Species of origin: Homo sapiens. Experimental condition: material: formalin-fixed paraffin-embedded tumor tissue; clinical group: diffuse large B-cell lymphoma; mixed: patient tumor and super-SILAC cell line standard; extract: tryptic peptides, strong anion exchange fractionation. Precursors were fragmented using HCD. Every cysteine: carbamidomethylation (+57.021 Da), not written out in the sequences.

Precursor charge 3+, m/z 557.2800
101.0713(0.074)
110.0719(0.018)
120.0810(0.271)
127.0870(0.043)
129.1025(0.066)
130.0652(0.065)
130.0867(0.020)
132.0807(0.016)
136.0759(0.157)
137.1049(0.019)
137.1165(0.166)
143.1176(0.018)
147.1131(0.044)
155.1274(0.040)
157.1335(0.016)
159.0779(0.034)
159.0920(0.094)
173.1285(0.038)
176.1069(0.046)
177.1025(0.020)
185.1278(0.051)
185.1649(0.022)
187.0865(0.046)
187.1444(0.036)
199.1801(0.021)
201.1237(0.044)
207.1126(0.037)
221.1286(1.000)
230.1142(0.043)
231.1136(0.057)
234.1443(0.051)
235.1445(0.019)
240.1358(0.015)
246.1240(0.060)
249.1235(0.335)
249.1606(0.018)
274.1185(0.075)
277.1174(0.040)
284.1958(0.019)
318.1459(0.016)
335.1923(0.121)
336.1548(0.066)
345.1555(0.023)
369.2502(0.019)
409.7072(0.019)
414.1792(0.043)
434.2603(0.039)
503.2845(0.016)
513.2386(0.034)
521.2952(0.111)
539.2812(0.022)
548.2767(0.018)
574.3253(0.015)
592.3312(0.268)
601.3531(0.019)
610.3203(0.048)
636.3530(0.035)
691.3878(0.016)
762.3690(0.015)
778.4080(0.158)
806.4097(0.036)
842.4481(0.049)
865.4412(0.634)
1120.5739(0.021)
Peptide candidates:
#1 [+43.0058]-EDLRTFSWASVTSK - 99%
Formula: C73H112N20O25
Precursor error: +4.4 ppm
Matched intensity: 40%
Bonds covered: 8 of 13
Species: Homo sapiens
Measured neutral mass: 1668.818 Da
Peak labels: Imm-F = 120.0810; y1-H2O = 129.1025; y1-NH3 = 130.0867; y1 = 147.1131; y3-H2O++ = 159.0920; y2 = 234.1443; int TFS-H2O = 318.1459; y3 = 335.1923; int TFS = 336.1548; int SWA = 345.1555; y4 = 434.2603; y5-H2O = 503.2845; y5 = 521.2952; y10-H2O++ = 548.2767; y6-H2O = 574.3253; y6 = 592.3312; b13++ = 762.3690; y7 = 778.4080; y8 = 865.4412